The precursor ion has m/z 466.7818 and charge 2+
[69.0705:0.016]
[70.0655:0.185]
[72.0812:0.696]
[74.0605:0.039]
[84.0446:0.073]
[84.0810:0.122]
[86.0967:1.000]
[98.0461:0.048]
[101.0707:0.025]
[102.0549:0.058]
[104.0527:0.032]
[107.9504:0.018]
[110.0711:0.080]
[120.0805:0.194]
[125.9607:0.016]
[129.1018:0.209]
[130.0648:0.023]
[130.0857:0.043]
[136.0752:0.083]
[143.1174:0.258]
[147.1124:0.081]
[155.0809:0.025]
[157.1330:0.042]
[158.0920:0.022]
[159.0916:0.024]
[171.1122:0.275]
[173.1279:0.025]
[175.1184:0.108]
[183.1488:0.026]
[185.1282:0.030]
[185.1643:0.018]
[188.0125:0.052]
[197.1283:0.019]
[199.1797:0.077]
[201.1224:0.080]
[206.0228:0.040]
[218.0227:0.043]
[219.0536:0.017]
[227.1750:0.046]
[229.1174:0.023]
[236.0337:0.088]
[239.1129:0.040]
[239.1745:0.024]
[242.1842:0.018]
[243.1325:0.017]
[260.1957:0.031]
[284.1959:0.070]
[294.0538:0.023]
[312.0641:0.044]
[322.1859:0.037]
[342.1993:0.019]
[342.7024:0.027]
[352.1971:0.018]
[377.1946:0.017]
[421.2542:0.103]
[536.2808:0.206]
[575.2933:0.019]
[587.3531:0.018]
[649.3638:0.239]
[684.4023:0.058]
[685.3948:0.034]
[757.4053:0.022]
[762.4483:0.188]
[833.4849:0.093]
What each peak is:
175.1184 y1 +R
322.1859 y2 +F
421.2542 y3 +V
536.2808 y4 +D
649.3638 y5 +L
762.4483 y6 +L
833.4849 y7 +A
171.1122 b2 +VA
284.1959 b3 +L
158.0920 y1-NH3
143.1174 a2
157.1330 int AL-CO
185.1282 int AL
199.1797 int LL-CO
201.1224 int LD-CO
227.1750 int LL
229.1174 int LD
342.1993 int LLD
72.0812 Imm-V
86.0967 Imm-L/I
120.0805 Imm-F
ID: VALLDVFR
Certainty: 0.99
Modifications: none
Calculated monoisotopic mass: 931.5491 Da
Precursor error: -0.1 ppm
Matched intensity: 66%
Backbone bonds with an ion: 7 of 7
Protein's organism: Homo sapiens
Observed mass: 931.549 Da
Order not fixed by the main ion series: none

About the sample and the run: Species in the dataset: Homo sapiens and Mus musculus. Protein cleavage by trypsin. The instrument was Q Exactive.